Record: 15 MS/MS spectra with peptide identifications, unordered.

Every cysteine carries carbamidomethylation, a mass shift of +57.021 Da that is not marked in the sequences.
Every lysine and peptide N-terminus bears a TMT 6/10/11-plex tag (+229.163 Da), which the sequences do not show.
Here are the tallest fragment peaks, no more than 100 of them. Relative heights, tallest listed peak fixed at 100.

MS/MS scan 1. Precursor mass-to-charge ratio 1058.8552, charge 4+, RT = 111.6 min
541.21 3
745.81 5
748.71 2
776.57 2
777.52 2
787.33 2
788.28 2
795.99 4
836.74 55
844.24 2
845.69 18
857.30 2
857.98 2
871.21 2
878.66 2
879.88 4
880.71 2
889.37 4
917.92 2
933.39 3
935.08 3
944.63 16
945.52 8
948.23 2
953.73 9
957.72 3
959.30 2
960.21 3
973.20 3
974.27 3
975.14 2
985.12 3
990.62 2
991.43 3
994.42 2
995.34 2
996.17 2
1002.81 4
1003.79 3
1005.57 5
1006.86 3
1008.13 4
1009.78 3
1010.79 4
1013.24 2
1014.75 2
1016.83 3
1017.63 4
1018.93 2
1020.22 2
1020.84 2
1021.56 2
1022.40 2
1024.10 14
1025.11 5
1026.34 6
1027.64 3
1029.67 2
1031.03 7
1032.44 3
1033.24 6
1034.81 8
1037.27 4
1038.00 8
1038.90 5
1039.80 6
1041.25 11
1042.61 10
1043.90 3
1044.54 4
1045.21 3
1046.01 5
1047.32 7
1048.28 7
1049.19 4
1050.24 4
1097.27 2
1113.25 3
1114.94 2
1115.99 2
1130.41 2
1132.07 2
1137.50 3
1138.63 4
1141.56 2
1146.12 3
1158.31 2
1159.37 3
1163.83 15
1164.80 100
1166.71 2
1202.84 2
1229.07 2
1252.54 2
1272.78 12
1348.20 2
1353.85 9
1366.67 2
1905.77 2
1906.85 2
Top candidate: TPIPTPSTLPALATVSEPPGPLPSVPVESSLLSGVVQVLR
ID confidence: 0.90
Error: -0.1 ppm
Fragment annotation: 836.74 (b6) | 845.69 (b15^2) | 1163.83 (y23^2) | 953.73 (b17^2 or y9-NH3) | 541.21 (b3)

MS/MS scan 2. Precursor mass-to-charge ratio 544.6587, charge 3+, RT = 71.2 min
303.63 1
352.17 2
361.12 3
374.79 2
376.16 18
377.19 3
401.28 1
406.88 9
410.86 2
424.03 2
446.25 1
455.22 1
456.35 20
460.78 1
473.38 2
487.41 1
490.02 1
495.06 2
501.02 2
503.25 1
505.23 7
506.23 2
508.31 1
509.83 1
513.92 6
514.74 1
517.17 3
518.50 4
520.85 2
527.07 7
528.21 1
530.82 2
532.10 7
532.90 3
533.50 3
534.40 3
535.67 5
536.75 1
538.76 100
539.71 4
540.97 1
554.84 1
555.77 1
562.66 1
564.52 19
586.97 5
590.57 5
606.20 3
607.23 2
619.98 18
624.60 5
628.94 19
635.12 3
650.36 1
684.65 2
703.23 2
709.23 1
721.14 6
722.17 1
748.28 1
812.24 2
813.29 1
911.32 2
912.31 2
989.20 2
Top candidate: VIQELVDTEK
ID confidence: 0.99
Error: -0.3 ppm; Taxon: Mus musculus
Fragment annotation: 538.76 (precursor-H2O^3) | 456.35 (b6^2) | 564.52 (b8^2) | 628.94 (b9^2) | 376.16 (y1) | 619.98 (b9-H2O^2) | 406.88 (b5^2) | 505.23 (y2) | 513.92 (b7^2) | 377.19 (y1 isotope) | 361.12 (y4^2) | 606.20 (y3) | 703.23 (y4-H2O) | 410.86 (y5^2) | 506.23 (y2 isotope)

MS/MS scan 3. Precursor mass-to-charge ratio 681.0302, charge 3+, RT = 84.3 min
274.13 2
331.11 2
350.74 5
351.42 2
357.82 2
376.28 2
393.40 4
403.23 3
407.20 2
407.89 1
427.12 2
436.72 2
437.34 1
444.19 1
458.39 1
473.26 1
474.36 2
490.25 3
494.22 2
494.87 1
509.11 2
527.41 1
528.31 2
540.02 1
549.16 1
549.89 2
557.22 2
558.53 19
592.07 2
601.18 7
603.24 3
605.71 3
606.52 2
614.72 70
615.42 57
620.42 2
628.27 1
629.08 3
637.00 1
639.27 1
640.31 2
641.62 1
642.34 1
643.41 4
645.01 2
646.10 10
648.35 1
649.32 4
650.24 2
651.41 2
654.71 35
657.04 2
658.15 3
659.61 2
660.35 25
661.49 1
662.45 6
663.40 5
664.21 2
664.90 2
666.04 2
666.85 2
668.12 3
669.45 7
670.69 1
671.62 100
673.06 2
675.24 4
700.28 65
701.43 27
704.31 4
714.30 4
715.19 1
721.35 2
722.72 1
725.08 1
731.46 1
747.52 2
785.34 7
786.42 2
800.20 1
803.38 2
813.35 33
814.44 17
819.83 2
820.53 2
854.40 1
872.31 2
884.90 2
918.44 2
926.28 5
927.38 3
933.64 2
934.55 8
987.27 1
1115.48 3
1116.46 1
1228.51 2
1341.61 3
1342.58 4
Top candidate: VEGGAAASDQILPEAEVR
ID confidence: 0.99
Error: -0.1 ppm; Taxon: Mus musculus
Fragment annotation: 671.62 (b12^2) | 614.72 (b11^2) | 700.28 (y6) | 813.35 (y7) | 701.43 (y6 isotope) | 558.53 (b10^2) | 814.44 (y7 isotope) | 785.34 (b7) | 350.74 (y6^2) | 714.30 (b6) | 643.41 (b5) | 605.71 (b11-H2O^2) | 1341.61 (b12) | 603.24 (y5) | 403.23 (y3) | 1115.48 (b10) | 786.42 (b7 isotope) | 407.20 (y7^2) | 274.13 (y2) | 872.31 (b8) | 819.83 (b15^2) | 715.19 (b6 isotope) | 1116.46 (b10 isotope)

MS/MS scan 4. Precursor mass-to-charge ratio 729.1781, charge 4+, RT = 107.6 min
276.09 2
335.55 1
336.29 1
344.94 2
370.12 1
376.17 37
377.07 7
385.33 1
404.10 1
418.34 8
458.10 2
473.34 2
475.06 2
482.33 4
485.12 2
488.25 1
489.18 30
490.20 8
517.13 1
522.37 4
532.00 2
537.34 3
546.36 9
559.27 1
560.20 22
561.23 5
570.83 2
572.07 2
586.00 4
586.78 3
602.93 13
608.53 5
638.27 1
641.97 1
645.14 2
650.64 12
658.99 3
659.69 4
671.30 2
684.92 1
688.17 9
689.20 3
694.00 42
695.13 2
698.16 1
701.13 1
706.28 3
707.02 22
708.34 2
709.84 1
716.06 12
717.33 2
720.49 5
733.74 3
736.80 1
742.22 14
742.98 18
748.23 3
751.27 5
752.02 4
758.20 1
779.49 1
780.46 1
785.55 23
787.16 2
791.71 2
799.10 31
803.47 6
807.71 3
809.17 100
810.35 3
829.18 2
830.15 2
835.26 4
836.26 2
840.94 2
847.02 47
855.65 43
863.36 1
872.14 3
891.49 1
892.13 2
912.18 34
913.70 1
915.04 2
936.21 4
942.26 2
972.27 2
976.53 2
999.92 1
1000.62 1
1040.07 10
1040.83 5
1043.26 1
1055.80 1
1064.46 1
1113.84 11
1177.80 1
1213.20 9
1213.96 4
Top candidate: AALSSQQQQQLALLLQQFQALK
ID confidence: 0.99
Error: -0.7 ppm; Taxon: Mus musculus
Fragment annotation: 855.65 (b14^2) | 376.17 (y1) | 912.18 (b15^2) | 799.10 (b13^2) | 489.18 (y2) | 707.02 (b11^2) | 560.20 (y3) | 742.22 (b12^2) | 602.93 (y8^2) | 716.06 (y10^2) | 1113.84 (b18^2) | 1040.07 (b17^2) | 546.36 (y7^2) | 1213.20 (b20^2) | 688.17 (y4) | 490.20 (y2 isotope) | 418.34 (y5^2) | 377.07 (y1 isotope) | 561.23 (y3 isotope) | 751.27 (y11^2) | 835.26 (y5) | 936.21 (y14^2) | 482.33 (y6^2) | 872.14 (y13^2) | 689.20 (y4 isotope) | 787.16 (b6) | 836.26 (y5 isotope)

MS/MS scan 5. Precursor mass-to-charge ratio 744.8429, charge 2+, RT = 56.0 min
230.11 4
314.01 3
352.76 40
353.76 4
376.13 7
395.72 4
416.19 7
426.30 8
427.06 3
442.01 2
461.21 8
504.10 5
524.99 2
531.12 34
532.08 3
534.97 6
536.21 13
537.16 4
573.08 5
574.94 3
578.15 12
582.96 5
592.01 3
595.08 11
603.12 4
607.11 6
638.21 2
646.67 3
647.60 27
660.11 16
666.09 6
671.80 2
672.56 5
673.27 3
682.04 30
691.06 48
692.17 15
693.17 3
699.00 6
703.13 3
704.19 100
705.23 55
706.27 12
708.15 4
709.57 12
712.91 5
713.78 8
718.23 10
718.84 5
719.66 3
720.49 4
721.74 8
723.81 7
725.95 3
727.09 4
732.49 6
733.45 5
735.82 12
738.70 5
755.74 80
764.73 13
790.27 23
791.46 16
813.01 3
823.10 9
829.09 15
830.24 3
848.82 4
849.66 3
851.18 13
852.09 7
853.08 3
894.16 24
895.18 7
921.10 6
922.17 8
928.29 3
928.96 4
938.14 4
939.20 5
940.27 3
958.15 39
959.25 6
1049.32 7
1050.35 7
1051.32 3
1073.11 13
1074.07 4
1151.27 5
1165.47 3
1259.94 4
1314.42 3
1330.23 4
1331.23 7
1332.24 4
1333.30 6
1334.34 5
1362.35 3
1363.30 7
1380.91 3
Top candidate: WDEYAPCYR
ID confidence: 0.99
Error: +0.4 ppm; Taxon: Mus musculus
Fragment annotation: 958.15 (y7) | 531.12 (b2) | 894.16 (b5) | 660.11 (b3) | 829.09 (y6) | 1073.11 (y8) | 735.82 (precursor-H2O^2) | 595.08 (y4) | 823.10 (b4) | 895.18 (b5 isotope) | 666.09 (y5) | 959.25 (y7 isotope) | 1151.27 (b7) | 1074.07 (y8 isotope) | 1314.42 (b8) | 532.08 (b2 isotope) | 830.24 (y6 isotope)

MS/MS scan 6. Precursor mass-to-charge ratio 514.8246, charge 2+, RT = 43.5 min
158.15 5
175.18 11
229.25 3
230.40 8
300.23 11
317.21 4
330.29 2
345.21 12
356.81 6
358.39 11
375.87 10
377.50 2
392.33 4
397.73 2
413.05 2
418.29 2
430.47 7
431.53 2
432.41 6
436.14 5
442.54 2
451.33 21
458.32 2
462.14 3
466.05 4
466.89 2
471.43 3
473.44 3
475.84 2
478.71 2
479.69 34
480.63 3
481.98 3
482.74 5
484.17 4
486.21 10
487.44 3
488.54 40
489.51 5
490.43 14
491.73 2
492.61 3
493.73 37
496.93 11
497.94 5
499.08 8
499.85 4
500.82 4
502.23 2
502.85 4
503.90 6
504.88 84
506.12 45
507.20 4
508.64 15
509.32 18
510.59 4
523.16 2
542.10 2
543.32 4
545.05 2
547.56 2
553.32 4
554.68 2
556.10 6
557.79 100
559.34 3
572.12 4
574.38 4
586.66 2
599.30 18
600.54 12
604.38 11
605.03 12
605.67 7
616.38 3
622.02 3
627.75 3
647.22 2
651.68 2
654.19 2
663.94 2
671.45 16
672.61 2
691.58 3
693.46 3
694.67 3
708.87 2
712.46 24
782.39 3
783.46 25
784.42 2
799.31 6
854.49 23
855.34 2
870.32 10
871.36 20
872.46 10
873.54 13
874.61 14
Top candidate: QQLLAAR
ID confidence: 0.99
Error: +0.5 ppm
Fragment annotation: 783.46 (b5) | 712.46 (b4) | 854.49 (b6) | 599.30 (b3) | 671.45 (y6) | 175.18 (y1) | 358.39 (b1) | 486.21 (b2) | 158.15 (y1-NH3) | 543.32 (y5) | 317.21 (y3) | 330.29 (a1) | 855.34 (b6 isotope) | 784.42 (b5 isotope) | 672.61 (y6 isotope) | 458.32 (a2)

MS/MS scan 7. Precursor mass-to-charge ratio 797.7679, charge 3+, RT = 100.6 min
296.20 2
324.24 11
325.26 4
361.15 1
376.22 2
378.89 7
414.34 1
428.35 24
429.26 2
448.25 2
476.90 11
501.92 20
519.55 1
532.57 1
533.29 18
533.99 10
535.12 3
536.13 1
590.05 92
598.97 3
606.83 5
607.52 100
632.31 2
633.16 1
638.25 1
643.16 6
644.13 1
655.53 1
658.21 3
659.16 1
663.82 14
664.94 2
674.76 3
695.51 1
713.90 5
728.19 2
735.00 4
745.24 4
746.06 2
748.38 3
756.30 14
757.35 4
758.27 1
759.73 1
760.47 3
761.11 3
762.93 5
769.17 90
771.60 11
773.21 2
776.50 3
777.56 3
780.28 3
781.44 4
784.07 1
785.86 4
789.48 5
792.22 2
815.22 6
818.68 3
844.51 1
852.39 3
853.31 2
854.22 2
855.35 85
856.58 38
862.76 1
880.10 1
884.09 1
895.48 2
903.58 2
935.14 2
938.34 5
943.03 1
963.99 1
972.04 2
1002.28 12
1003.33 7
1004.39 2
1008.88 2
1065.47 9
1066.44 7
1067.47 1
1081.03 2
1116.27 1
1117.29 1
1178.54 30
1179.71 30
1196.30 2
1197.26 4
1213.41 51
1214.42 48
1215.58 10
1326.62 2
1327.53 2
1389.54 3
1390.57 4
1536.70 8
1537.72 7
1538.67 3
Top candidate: DIGQLVPLLPNPCSPISEGR
ID confidence: 0.99
Error: -0.5 ppm; Taxon: Mus musculus
Fragment annotation: 607.52 (y11^2) | 769.17 (y14^2) | 855.35 (b6) | 1213.41 (y11) | 1214.42 (y11 isotope) | 1178.54 (b9) | 428.35 (b6^2) | 501.92 (y9^2) | 533.29 (b8^2) | 756.30 (b5) | 663.82 (y12^2) | 1002.28 (y9) | 476.90 (b7^2) | 1065.47 (b8) | 1536.70 (y14) | 1066.44 (b8 isotope) | 1003.33 (y9 isotope) | 1537.72 (y14 isotope) | 643.16 (b4) | 745.24 (y7) | 757.35 (b5 isotope) | 658.21 (y6) | 1389.54 (b11) | 1326.62 (y12) | 746.06 (y7 isotope) | 1327.53 (y12 isotope) | 644.13 (b4 isotope) | 659.16 (y6 isotope)

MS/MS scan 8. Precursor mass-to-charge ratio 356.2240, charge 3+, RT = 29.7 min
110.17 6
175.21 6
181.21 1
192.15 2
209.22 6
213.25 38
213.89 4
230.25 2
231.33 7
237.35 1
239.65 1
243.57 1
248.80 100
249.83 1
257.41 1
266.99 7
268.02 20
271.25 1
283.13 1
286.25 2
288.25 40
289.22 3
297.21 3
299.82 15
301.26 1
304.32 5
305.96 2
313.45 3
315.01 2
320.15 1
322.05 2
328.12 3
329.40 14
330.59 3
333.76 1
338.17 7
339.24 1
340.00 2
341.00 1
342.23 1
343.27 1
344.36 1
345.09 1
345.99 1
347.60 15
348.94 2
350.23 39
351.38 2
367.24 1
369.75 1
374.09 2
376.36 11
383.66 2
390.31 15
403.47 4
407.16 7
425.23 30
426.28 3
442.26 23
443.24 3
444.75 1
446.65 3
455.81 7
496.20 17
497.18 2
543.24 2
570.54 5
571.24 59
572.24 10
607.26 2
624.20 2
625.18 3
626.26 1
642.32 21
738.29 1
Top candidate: VLEAHLR
ID confidence: 0.99
Error: +0.4 ppm
Fragment annotation: 248.80 (y4^2) | 571.24 (b3) | 288.25 (y2) | 350.23 (precursor-H2O^3) | 213.25 (y3^2) | 425.23 (y3) | 442.26 (b2) | 642.32 (b4) | 496.20 (y4) | 390.31 (b5^2) | 329.40 (b1) | 572.24 (b3 isotope) | 407.16 (y3-H2O) | 175.21 (y1) | 110.17 (imm H) | 625.18 (y5) | 426.28 (y3 isotope) | 443.24 (b2 isotope) | 543.24 (a3) | 497.18 (y4 isotope) | 626.26 (y5 isotope)

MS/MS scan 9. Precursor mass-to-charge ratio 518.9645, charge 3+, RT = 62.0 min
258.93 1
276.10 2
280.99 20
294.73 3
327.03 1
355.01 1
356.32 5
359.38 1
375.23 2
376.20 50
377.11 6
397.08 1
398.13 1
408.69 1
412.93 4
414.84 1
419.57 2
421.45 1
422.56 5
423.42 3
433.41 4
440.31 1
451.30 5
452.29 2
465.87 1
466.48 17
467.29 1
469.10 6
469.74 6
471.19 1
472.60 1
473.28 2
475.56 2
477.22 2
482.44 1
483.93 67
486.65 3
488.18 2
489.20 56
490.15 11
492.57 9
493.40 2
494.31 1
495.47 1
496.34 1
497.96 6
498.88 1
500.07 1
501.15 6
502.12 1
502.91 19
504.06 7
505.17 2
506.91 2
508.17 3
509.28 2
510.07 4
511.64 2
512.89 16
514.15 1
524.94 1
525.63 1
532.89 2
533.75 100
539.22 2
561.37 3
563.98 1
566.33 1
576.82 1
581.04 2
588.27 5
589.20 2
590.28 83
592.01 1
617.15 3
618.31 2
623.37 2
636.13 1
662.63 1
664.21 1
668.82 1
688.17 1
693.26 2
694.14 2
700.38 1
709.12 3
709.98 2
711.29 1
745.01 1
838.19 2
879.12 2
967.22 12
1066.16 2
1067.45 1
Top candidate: TSYQEEVIK
ID confidence: 0.98
Error: +0.6 ppm; Taxon: Mus musculus
Fragment annotation: 533.75 (b7^2) | 590.28 (b8^2) | 483.93 (b6^2) | 489.20 (y2) | 376.20 (y1) | 512.89 (precursor-H2O^3) | 967.22 (b6) | 490.15 (y2 isotope) | 377.11 (y1 isotope) | 588.27 (y3) | 294.73 (y3^2) | 709.12 (b4) | 419.57 (b5^2) | 589.20 (y3 isotope)

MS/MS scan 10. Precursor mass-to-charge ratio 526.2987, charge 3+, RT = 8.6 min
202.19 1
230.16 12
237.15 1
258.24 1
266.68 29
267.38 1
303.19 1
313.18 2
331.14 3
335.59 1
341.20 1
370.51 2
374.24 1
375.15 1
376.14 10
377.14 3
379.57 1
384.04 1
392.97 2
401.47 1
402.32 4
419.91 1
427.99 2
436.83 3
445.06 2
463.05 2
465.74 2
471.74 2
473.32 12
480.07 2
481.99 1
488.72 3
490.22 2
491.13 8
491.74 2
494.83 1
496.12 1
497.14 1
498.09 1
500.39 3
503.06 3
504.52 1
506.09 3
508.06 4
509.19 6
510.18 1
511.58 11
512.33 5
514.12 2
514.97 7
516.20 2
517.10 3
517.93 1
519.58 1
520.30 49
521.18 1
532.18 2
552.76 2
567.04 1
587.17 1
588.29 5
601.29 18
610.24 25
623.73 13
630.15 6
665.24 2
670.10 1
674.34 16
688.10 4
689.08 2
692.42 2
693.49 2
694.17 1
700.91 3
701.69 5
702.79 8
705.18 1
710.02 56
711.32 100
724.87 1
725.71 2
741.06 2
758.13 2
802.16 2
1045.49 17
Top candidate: TAAQSNQDRK
ID confidence: 0.99
Error: +0.5 ppm; Taxon: Mus musculus
Fragment annotation: 520.30 (precursor-H2O^3) | 266.68 (y2^2) | 601.29 (b4 or b9^2) | 1045.49 (b8) | 623.73 (y9^2) | 473.32 (b3) | 376.14 (y1) | 588.29 (y8^2) | 402.32 (b2) | 331.14 (b1) | 488.72 (y6^2) | 377.14 (y1 isotope) | 465.74 (b7^2) | 552.76 (y7^2)

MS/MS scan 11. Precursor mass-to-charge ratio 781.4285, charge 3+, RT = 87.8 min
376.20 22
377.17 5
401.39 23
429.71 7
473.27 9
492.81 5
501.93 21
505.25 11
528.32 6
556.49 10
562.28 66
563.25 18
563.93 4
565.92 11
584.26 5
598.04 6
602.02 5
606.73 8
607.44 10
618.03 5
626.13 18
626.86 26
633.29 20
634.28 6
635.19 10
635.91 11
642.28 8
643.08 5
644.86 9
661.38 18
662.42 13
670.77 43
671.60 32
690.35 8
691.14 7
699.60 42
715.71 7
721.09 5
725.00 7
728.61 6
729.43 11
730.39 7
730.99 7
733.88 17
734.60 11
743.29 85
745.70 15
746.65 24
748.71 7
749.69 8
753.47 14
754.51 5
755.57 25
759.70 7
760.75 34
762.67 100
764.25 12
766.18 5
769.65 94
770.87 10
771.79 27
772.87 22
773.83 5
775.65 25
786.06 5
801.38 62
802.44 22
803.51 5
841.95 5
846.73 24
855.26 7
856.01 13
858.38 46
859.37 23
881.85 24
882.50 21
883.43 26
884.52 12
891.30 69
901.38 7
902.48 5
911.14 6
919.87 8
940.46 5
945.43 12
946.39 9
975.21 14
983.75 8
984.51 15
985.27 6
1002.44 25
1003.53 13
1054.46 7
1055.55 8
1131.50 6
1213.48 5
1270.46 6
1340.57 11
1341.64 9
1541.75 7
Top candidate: IAEVLQGGGGTGAGSGPAAGEK
ID confidence: 0.99
Error: -0.3 ppm; Taxon: Mus musculus
Fragment annotation: 762.67 (b16-H2O^2) | 743.29 (b15^2) | 891.30 (b19^2) | 562.28 (y3) | 801.38 (y6) | 858.38 (y7) | 670.77 (b13^2) | 699.60 (b14^2) | 771.79 (b16^2) | 883.43 (b6) | 775.65 (precursor-H2O^3) | 1002.44 (y9) | 881.85 (b19-H2O^2) | 859.37 (y7 isotope) | 401.39 (y6^2) | 802.44 (y6 isotope) | 376.20 (y1) | 501.93 (y9^2) | 633.29 (y4) | 563.25 (y3 isotope) | 733.88 (b15-H2O^2) | 984.51 (y9-H2O or b21^2) | 1003.53 (y9 isotope) | 945.43 (y8) | 884.52 (b6 isotope) | 565.92 (y11^2) | 505.25 (y2) | 1340.57 (b13) | 635.19 (b12^2) | 946.39 (y8 isotope) | 644.86 (y13^2) | 1341.64 (b13 isotope) | 473.27 (y8^2) | 606.73 (b11^2) | 919.87 (b20^2) | 642.28 (b4) | 1055.55 (y10-H2O) | 690.35 (b14-H2O^2) | 429.71 (y7^2) | 1054.46 (b9) | 1541.75 (b16) | 634.28 (y4 isotope) | 940.46 (b7) | 377.17 (y1 isotope) | 841.95 (y18-H2O^2)

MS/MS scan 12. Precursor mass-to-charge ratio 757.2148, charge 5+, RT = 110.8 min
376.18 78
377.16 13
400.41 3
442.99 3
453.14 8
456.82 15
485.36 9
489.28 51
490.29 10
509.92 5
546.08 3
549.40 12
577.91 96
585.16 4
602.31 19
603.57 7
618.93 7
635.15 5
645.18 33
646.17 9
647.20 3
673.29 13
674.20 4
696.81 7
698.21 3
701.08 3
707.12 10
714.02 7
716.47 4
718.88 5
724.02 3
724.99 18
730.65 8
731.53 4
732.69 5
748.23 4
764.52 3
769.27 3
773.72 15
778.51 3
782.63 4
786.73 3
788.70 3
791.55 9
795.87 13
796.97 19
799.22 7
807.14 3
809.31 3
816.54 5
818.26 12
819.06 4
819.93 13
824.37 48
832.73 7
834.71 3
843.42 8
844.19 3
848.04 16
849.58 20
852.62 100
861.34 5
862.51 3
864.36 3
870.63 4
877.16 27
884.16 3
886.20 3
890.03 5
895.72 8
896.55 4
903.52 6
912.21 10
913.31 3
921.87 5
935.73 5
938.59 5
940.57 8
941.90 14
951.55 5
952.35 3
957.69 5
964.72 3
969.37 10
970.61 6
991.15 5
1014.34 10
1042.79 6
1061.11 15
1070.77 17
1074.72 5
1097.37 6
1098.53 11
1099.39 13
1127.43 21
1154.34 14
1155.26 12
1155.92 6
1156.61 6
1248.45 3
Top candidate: LGGGMPGLGQGPPTDAPAVDTAEQVYISSLALLK
ID confidence: 0.99
Error: -0.0 ppm; Taxon: Mus musculus
Fragment annotation: 577.91 (b11^2) | 376.18 (y1) | 489.28 (y2) | 645.18 (b5) | 602.31 (y3) | 796.97 (y12^2) | 1154.34 (b11) | 377.16 (y1 isotope) | 673.29 (y4) | 1155.26 (b11 isotope) | 969.37 (b9) | 490.29 (y2 isotope) | 912.21 (b8) | 646.17 (b5 isotope) | 940.57 (y15^2) | 799.22 (b7) | 1097.37 (b10) | 674.20 (y4 isotope) | 913.31 (b8 isotope)

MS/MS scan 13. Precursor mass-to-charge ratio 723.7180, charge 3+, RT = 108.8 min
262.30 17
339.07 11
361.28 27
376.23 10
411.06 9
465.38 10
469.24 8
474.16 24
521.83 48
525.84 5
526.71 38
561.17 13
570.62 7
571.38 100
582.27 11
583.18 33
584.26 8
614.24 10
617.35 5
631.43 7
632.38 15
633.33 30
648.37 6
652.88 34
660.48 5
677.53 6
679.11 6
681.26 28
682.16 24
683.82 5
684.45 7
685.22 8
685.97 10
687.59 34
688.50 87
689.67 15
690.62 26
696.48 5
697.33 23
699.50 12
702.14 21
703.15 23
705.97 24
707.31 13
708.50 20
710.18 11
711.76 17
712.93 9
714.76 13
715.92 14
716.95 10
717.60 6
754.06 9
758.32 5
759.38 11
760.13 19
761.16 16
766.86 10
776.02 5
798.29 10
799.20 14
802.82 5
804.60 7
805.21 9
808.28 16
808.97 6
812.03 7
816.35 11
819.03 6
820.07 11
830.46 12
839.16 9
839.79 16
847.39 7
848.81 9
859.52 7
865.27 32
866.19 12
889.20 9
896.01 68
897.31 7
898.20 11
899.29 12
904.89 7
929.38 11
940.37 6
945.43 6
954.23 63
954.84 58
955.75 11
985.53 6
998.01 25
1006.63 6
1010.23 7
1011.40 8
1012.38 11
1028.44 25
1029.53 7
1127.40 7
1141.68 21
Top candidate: ISDGDVILVYGCSSLVSR
ID confidence: 0.90
Error: -1.3 ppm; Taxon: Mus musculus
Fragment annotation: 571.38 (b9^2) | 896.01 (b15-H2O^2) | 954.23 (b16^2) | 521.83 (b8^2) | 652.88 (b10^2) | 865.27 (y8) | 681.26 (b11^2) | 361.28 (y3) | 998.01 (b17^2) | 1028.44 (y9) | 474.16 (y4) | 1141.68 (b9) | 262.30 (y2) | 808.28 (y7) | 561.17 (y5) | 866.19 (y8 isotope) | 929.38 (b7) | 816.35 (b6) | 798.29 (b6-H2O) | 805.21 (b13^2) | 847.39 (y8-H2O) | 1029.53 (y9 isotope) | 1127.40 (y10) | 677.53 (y12^2) | 648.37 (y6) | 945.43 (b16-H2O^2)

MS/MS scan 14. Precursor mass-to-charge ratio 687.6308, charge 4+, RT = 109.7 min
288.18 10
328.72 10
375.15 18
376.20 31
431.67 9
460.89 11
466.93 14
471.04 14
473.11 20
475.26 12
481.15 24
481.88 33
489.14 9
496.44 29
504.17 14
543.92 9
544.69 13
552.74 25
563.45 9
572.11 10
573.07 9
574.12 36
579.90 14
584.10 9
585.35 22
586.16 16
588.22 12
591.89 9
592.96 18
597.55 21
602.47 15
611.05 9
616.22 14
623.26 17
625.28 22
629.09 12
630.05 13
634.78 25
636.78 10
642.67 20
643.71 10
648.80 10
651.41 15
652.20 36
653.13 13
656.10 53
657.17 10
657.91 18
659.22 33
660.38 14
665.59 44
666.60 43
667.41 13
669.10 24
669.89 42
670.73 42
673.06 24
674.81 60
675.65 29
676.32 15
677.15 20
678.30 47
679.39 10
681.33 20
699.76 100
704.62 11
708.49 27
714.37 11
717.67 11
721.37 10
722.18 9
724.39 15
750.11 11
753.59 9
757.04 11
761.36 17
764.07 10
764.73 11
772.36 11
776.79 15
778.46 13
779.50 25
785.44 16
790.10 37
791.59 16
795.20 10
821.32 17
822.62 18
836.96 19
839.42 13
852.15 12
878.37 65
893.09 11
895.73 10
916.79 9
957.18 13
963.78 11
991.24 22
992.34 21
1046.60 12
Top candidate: LQPGPVGLLDTIEDLGDEPALSLR
ID confidence: 0.90
Error: -0.5 ppm; Taxon: Mus musculus
Fragment annotation: 878.37 (b7) | 656.10 (y6) | 991.24 (b8) | 625.28 (b4) | 375.15 (y3) | 821.32 (b6) | 471.04 (b2) | 957.18 (y9) | 839.42 (b14^2) | 1046.60 (b18^2) | 963.78 (y18^2) | 714.37 (y13^2) | 764.73 (y14^2) | 657.17 (y6 isotope) | 895.73 (b15^2)

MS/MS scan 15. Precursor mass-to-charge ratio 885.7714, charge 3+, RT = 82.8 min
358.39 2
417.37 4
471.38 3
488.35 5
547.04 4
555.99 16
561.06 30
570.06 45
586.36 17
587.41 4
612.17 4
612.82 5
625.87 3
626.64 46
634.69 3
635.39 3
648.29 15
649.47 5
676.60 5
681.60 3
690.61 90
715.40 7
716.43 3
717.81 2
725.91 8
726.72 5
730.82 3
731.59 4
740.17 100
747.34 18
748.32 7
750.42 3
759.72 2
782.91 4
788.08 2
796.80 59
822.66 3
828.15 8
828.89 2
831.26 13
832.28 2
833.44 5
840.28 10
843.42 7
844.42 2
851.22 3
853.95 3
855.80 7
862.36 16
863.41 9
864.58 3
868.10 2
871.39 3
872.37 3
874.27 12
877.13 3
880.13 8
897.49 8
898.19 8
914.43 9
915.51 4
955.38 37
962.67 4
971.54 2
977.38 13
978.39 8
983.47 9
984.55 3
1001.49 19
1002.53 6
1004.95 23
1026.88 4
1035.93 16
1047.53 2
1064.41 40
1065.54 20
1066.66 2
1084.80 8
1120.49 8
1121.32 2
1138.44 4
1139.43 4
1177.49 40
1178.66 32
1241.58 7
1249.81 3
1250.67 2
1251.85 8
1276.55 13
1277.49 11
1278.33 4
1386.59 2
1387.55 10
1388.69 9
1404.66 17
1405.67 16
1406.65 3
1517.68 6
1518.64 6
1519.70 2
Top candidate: GALDEQASHIQVLSDDVCANQR
ID confidence: 0.99
Error: +0.1 ppm; Taxon: Mus musculus
Fragment annotation: 740.17 (b12^2) | 690.61 (b11^2 or y18^3) | 796.80 (b13^2) | 626.64 (b10^2) | 570.06 (b9^2) | 1177.49 (y10) | 1064.41 (y9) | 955.38 (b16^2) | 1178.66 (y10 isotope) | 1004.95 (b17^2) | 1065.54 (y9 isotope) | 1001.49 (b8) | 747.34 (y6) | 1404.66 (y12) | 586.36 (b4) | 862.36 (y7) | 1405.67 (y12 isotope) | 1035.93 (y18^2) | 648.29 (y5) | 977.38 (y8) | 1276.55 (y11) | 1277.49 (y11 isotope) | 840.28 (b14^2) | 914.43 (b7) | 863.41 (y7 isotope) | 983.47 (b8-H2O) | 880.13 (precursor-H2O^3) | 1120.49 (b9-H2O or b19^2) | 897.49 (b15^2 or b7-NH3) | 828.15 (y14^2) | 978.39 (y8 isotope) | 748.32 (y6 isotope) | 843.42 (b6) | 715.40 (b5) | 1517.68 (y13) | 1002.53 (b8 isotope) | 1518.64 (y13 isotope) | 649.47 (y5 isotope) | 488.35 (y4) | 915.51 (b7 isotope) | 587.41 (b4 isotope) | 871.39 (y15^2) | 471.38 (b3) | 716.43 (b5 isotope) | 1386.59 (y12-H2O)

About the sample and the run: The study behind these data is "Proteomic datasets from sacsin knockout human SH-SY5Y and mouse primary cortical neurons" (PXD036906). The biological source of the sample is Mus musculus. The peptides come from proteins digested with trypsin. The fragments were produced by CID. Low-resolution MS/MS; allow 0.5 m/z on fragment masses.